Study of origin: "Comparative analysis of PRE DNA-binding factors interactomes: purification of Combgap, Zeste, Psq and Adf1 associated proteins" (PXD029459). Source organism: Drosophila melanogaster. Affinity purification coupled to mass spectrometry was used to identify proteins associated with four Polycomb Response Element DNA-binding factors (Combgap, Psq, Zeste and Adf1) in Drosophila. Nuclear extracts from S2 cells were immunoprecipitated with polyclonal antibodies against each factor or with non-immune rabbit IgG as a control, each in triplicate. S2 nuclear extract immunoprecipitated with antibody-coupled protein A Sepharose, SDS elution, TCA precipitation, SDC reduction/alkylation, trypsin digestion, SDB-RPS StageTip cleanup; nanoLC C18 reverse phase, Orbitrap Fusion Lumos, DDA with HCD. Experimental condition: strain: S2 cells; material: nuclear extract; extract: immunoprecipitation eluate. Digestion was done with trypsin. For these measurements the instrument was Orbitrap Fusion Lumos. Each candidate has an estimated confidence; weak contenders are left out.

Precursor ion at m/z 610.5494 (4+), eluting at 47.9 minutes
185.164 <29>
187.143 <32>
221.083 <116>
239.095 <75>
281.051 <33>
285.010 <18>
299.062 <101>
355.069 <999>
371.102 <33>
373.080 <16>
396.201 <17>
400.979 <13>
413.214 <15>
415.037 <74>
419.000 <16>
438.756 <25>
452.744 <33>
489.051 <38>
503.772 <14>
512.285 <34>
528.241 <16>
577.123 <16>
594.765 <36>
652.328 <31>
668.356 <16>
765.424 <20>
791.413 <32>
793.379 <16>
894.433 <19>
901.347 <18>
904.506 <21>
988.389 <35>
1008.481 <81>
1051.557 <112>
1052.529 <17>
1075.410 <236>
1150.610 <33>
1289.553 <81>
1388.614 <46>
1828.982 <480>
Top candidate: KYRDDILFVTISSDEEDHTR (90%)
Modified residues: none
Precursor mass error: -1.2 ppm
Share of listed intensity explained: 24%
Bonds covered: 10 of 19
Taxon: Drosophila melanogaster
Order not shown by the fragments: K1-I6, D14-E16, H18-R20
Peak identities:
396.20	b6++
413.21	y3+
452.74	b7++
528.24	y4+
594.77	y10++
791.41	b6+
901.35	y7+
904.51	b7+
988.39	y8+
1051.56	b8+
1075.41	y9+
1150.61	b9+
1289.55	y11+
1388.61	y12+